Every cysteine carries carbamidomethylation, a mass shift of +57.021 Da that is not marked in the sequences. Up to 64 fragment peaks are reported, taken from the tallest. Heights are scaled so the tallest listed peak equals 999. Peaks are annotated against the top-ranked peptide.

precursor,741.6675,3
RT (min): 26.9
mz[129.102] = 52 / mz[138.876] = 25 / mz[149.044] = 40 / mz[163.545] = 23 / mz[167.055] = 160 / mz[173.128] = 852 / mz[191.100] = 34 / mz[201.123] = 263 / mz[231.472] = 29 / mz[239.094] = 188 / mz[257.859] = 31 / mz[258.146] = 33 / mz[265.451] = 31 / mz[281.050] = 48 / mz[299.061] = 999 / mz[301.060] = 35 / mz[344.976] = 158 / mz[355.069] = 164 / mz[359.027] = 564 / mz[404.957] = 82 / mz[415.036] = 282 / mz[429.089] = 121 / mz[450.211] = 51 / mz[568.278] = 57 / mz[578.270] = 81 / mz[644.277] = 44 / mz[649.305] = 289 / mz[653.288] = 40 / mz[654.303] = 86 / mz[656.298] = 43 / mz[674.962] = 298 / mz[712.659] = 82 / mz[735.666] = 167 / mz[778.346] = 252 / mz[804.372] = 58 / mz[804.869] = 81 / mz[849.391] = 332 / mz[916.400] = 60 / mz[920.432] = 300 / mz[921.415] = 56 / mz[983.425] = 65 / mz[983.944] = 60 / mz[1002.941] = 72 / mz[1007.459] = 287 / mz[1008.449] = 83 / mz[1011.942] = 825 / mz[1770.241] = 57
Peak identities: y4 at 450.211, y5 at 578.270, y6 at 649.305, y7 at 778.346, y8 at 849.391, y9 at 920.432, y10 at 1007.459, y11++ at 568.278, y13++ at 654.303, y16++ at 804.372, y20++ at 983.425, y21++ at 1011.942, y21+++ at 674.962, y22+++ at 712.659, b2 at 201.123, b3 at 258.146, b10 at 916.400, y21-H2O++ at 1002.941, a2 at 173.128, parent-H2O+++ at 735.666, y16++ isotope at 804.869
Best hit: SLGGGEDKGDGDKSAAEAQGMSR, 0.99
Precursor mass error: -2.8 ppm | Share of listed intensity explained: 57% | Bonds covered: 13 of 22 | Source protein: Complexin-3 (CPLX3, Q8WVH0) | Position in protein: 19-41 | Organism: Homo sapiens | Measured neutral mass: 2221.981 Da | Order not shown by the fragments: G4-D7, K8-D10, G11-D12, G20-R23

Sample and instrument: The sample derives from Homo sapiens. Precursor fragmentation: HCD.